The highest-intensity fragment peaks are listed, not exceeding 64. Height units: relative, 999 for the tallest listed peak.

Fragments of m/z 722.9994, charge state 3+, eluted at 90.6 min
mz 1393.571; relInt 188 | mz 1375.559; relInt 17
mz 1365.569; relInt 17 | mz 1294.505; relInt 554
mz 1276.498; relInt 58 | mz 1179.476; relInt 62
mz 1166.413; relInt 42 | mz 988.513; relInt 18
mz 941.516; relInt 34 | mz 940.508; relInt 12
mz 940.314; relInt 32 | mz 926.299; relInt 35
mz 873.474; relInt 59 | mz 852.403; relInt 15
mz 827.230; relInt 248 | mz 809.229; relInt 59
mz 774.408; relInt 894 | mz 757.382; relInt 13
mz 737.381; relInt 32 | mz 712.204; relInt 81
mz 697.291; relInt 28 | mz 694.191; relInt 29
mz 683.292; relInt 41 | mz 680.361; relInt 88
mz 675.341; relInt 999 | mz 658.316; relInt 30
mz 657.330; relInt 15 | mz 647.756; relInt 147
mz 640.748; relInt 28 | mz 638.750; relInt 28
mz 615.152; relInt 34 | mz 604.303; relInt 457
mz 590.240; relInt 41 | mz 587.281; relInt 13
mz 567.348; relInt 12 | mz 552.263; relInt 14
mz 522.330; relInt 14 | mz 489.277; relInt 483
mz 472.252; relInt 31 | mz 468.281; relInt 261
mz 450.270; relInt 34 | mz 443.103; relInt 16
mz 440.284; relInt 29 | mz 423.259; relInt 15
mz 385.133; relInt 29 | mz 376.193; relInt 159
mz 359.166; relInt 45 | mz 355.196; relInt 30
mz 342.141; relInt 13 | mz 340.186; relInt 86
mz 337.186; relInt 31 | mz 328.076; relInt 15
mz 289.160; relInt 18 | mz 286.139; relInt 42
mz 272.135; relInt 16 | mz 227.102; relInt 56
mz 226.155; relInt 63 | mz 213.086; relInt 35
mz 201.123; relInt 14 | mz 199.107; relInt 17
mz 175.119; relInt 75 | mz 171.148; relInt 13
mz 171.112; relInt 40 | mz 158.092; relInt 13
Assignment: KPELPDGDN[-17.0265]DDDVVADISNR
Confidence in the match: 0.70
Also possible: anything else 0.30
Measured neutral mass: 2165.976 Da
Fragment matches: 175.119 [y1], 289.160 [y2], 376.193 [y3], 489.277 [y4], 604.303 [y5], 675.341 [y6], 774.408 [y7], 873.474 [y8], 988.513 [y9], 552.263 [y10++], 226.155 [b2], 355.196 [b3], 468.281 [b4], 680.361 [b6], 737.381 [b7], 852.403 [b8], 1179.476 [b11], 590.240 [b11++], 1294.505 [b12], 647.756 [b12++], 1393.571 [b13], 697.291 [b13++], 158.092 [y1-NH3], 272.135 [y2-NH3], 359.166 [y3-NH3], 472.252 [y4-NH3], 587.281 [y5-NH3], 657.330 [y6-H2O], 658.316 [y6-NH3], 757.382 [y7-NH3], 337.186 [b3-H2O], 450.270 [b4-H2O], 1276.498 [b12-H2O], 638.750 [b12-H2O++], 1375.559 [b13-H2O], 440.284 [a4], 1365.569 [a13], 171.112 [internal VA], 199.107 [internal PE-CO], 201.123 [internal IS], 213.086 [internal PD], 227.102 [internal PE], 286.139 [internal VAD], 328.076 [internal DN[-17.0265]D], 340.186 [internal PEL], 385.133 [internal PDGD], 443.103 [internal DN[-17.0265]DD]

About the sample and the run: Organism of origin: Mus musculus. Recorded for this sample: strain: Pkd1 flox/flox; Pax8rtTA; TetOCre; material: primary kidney cell culture; extract: anti-Anks3 immunoprecipitate, 75 kDa gel band. The digesting enzyme was trypsin. Which instrument? Q Exactive Plus.